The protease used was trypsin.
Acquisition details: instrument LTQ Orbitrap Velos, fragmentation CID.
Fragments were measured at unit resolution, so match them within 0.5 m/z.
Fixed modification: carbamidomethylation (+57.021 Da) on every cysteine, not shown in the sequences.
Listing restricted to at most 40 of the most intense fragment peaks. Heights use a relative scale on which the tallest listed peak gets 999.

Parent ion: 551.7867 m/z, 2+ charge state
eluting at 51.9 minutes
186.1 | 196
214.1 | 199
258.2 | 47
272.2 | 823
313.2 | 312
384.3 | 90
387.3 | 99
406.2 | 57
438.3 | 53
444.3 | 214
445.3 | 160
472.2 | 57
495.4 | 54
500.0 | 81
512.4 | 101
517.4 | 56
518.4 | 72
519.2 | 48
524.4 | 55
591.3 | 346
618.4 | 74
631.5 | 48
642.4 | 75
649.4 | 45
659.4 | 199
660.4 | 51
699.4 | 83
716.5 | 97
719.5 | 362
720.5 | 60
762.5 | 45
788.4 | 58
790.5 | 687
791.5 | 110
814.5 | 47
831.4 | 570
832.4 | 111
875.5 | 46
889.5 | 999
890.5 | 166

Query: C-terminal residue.
R, that is, arginine.

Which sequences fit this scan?
NVVAQFGDPR
Estimated confidence: almost certain, 99%

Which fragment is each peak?
186.1 -> a2; 214.1 -> b2; 272.2 -> y2; 313.2 -> b3; 384.3 -> b4; 387.3 -> y3; 444.3 -> y4; 512.4 -> b5; 591.3 -> y5; 631.5 -> a6; 642.4 -> b6-NH3; 659.4 -> b6; 660.4 -> b6+i; 699.4 -> b7-NH3; 716.5 -> b7; 719.5 -> y6; 720.5 -> y6+i; 790.5 -> y7; 791.5 -> y7+i; 814.5 -> b8-NH3; 831.4 -> b8; 832.4 -> b8+i; 889.5 -> y8; 890.5 -> y8+i

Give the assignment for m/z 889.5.
The peak at m/z 889.5 is assigned to y8, which represents the last 8 residues (VAQFGDPR), charge 1+.